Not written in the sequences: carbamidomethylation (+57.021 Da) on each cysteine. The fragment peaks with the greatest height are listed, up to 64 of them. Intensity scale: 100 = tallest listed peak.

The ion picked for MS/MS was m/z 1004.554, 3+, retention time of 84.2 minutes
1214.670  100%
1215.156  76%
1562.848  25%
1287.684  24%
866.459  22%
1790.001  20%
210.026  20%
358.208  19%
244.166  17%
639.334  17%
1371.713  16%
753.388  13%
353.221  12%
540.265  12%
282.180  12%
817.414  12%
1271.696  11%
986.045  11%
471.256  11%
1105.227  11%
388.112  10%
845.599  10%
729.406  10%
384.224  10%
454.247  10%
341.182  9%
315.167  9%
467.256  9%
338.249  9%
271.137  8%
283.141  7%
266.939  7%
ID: IGVNSIPAIEEVNIFKDDVVIQFINPK
Probability correct: 90%
Modifications: none | Theoretical neutral mass: 3010.6379 Da | Bond coverage: 9 of 26 | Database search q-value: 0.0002 | Precursor neutral mass: 3010.640 Da
Fragment annotation:
244.166,y(2)
282.180,int IPA
315.167,int NSI
341.182,y(3)-NH3
358.208,y(3)
384.224,b(4)
471.256,b(5)
540.265,int PAIEE
639.334,int PAIEEV
729.406,y(6)-NH3
1214.670,y(21)(2+)
1287.684,y(11)
1371.713,y(24)(2+)
1562.848,y(13)
1790.001,y(15)

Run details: Organism: Arabidopsis thaliana. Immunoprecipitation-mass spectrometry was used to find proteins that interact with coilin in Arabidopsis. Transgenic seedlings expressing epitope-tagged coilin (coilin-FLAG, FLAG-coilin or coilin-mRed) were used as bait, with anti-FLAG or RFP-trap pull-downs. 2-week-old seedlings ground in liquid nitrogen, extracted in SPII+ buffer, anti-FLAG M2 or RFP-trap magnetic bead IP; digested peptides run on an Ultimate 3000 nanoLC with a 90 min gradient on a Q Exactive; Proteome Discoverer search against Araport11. Recorded for this sample: strain: Col-0; material: seedlings; time: 2 weeks old. The peptides result from digestion with trypsin. Instrument and fragmentation method: Q Exactive, HCD.